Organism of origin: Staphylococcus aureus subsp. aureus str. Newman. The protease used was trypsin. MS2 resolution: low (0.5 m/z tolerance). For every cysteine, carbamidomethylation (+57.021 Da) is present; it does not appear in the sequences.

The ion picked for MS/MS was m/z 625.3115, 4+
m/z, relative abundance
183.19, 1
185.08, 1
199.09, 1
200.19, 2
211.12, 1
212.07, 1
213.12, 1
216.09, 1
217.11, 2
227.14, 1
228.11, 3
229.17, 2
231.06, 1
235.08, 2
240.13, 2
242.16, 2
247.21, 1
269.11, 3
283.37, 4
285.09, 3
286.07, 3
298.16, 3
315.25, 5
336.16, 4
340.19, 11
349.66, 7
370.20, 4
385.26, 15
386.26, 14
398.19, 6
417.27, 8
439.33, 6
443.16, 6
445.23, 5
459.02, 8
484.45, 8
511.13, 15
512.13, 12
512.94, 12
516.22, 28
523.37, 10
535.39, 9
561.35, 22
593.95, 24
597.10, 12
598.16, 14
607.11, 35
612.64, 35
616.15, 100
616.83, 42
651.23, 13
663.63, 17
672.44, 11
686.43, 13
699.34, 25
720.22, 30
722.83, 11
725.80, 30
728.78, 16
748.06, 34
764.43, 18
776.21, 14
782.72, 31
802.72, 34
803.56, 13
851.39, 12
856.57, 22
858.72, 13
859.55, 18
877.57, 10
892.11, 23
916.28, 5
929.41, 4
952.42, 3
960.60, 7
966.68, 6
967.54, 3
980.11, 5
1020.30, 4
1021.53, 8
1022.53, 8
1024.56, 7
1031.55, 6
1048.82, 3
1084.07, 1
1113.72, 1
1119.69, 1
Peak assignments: y(2) = 315.25, y(4) = 523.37, y(5) = 651.23, y(6) = 764.43, y(7) = 877.57, y(7)²⁺ = 439.33, y(8) = 1024.56, y(10)²⁺ = 612.64, y(12)²⁺ = 725.80, y(12)³⁺ = 484.45, y(14)²⁺ = 856.57, y(15)²⁺ = 892.11, y(16)²⁺ = 960.60, y(17)³⁺ = 686.43, y(19)³⁺ = 748.06, b(16)³⁺ = 616.83, y(2)-NH3 = 298.16, b(2)-NH3 = 240.13, b(5)-H2O = 561.35, b(9)-NH3 = 1031.55, b(12)-H2O²⁺ = 672.44, b(13)-H2O²⁺ or b(19)³⁺ = 728.78
Leading candidate: QQGQHHAFNPESIFLLQHACK(+8)
Chance of being right: 0.99
Mods: a heavy SILAC label on K21
Theoretical neutral mass: 2497.2164 Da
Intensity explained: 34%
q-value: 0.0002
From protein: Glutamate synthase, large subunit (gltB, A0A0H3KEH4)
Neutral mass: 2497.217 Da
Residues the ladder does not order: G3-Q4, F8-N9, P10-E11, S12-I13, H18-A19, C20-K21